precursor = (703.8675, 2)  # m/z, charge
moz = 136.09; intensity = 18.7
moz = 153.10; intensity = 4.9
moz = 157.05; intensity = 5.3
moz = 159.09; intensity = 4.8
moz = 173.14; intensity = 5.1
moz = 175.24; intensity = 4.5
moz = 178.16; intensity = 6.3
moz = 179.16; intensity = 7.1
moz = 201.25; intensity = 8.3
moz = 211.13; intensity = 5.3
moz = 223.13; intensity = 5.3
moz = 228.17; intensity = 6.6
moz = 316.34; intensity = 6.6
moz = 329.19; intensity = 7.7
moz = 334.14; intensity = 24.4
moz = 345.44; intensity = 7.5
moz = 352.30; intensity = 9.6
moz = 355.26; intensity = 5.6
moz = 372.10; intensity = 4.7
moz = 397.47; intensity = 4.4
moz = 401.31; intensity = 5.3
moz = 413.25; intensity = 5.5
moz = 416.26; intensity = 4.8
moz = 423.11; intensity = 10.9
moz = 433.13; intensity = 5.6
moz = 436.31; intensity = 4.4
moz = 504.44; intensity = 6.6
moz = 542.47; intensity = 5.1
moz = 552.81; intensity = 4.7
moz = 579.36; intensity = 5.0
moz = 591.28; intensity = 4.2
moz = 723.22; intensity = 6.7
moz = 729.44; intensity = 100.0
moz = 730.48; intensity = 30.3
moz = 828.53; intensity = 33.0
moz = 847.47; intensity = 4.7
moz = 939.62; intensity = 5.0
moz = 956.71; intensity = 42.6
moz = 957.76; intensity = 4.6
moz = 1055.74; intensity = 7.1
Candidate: YSTVQVPQETVR
Estimated confidence: 0.99
Formula: C61H99N17O21
Error: +0.2 ppm
Cleavages seen: 6 of 11
Protein: DNA protection during starvation protein 1 (dps1, Q9RS64)
Observed mass: 1405.720 Da
Fragment assignments: y1 = 175.24 | b3-H2O = 334.14 | b3 = 352.30 | y4 = 504.44 | b5 = 579.36 | y6 = 729.44 | y6 isotope = 730.48 | y7 = 828.53 | y8-NH3 = 939.62 | y8 = 956.71 | y8 isotope = 957.76 | y9 = 1055.74

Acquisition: The protease used was trypsin. Fragmented using HCD. Fragment m/z values are accurate only to about 0.5.